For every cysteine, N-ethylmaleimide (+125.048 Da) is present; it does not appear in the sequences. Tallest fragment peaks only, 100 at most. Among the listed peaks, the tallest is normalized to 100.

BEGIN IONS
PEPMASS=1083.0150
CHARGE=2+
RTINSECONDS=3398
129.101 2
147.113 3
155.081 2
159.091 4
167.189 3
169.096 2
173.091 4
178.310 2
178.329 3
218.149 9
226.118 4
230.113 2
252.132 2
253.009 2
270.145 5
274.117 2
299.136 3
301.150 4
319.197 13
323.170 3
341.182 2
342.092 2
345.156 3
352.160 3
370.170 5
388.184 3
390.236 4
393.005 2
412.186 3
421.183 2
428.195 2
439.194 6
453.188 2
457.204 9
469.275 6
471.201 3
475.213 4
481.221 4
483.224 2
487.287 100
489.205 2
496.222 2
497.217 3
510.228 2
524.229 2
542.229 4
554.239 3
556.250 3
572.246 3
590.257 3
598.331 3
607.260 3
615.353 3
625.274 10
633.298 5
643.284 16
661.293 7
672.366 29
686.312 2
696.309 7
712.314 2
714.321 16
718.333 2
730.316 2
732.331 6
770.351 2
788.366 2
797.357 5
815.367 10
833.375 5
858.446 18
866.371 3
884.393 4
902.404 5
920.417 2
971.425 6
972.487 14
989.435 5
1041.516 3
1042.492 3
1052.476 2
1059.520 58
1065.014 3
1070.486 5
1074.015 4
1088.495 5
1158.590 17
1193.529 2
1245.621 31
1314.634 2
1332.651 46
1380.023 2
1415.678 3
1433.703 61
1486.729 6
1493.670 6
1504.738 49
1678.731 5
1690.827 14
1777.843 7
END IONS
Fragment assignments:
| m/z | ion |
|---|---|
| 487.287 | y5 |
| 1433.703 | y14 |
| 1059.520 | y10 |
| 1504.738 | y15 |
| 1332.651 | y13 |
| 1245.621 | y12 |
| 672.366 | y7 |
| 858.446 | y8 |
| 1158.590 | y11 |
| 714.321 | b8-H2O |
| 643.284 | b7-H2O |
| 1690.827 | y16 |
| 972.487 | y9 |
| 319.197 | y3 |
| 815.367 | b9-H2O |
| 218.149 | y2 |
| 457.204 | b6-H2O |
| 661.293 | b7 |
| 1777.843 | y17 |
| 732.331 | b8 |
| 1493.670 | b15 |
| 1486.729 | y15-H2O |
| 469.275 | y5-H2O |
| 902.404 | b10-H2O |
| 370.170 | b5-H2O |
| 633.298 | a7 |
| 1088.495 | b12-H2O |
| 1678.731 | b17 |
| 833.375 | b9 |
| 270.145 | int. PAT |
| 989.435 | b11-H2O |
| 475.213 | b6 |
| 173.091 | b2 |
| 226.118 | b3-H2O |
| 301.150 | b4 |
| 1074.015 | parent-H2O²⁺ |
| 159.091 | W immonium |
| 390.236 | y4 |
| 147.113 | y1 |
| 1415.678 | y14-H2O |
| 388.184 | b5 |
| 345.156 | int. SWA |
| 615.353 | y6 |
| 1041.516 | y10-H2O |
| 1042.492 | y10-NH3 |
| 1314.634 | y13-H2O |
| 1193.529 | b13 |
| 274.117 | int. SW |
| 341.182 | int. PATA |
| 129.101 | y1-H2O |
| 920.417 | b10 |
| 230.113 | int. TAG |
| 252.132 | int. PAT-H2O |
| 155.081 | b2-H2O |
| 169.096 | int. PA |
Proposed peptide: ATAGSSWATSSVSNWGQPATAK (almost certain, 99%)
Molecular formula: C93H141N27O33
Calculated monoisotopic mass: 2164.0185 Da
Precursor mass error: -1.4 ppm
Share of listed intensity explained: 83%
Bond coverage: 19 of 21
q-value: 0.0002
Neutral mass: 2164.015 Da
Order not fixed by the main ion series: A1-T2, A3-G4

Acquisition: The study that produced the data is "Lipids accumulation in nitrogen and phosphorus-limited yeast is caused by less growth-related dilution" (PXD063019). Organisms in this study: Yarrowia lipolytica and Rhodotorula toruloides. Sample conditions: strain: IFO0880; material: cells; method: label-free data-dependent acquisition, Orbitrap Fusion Lumos. Proteolysis: trypsin. MS/MS fragmentation: HCD.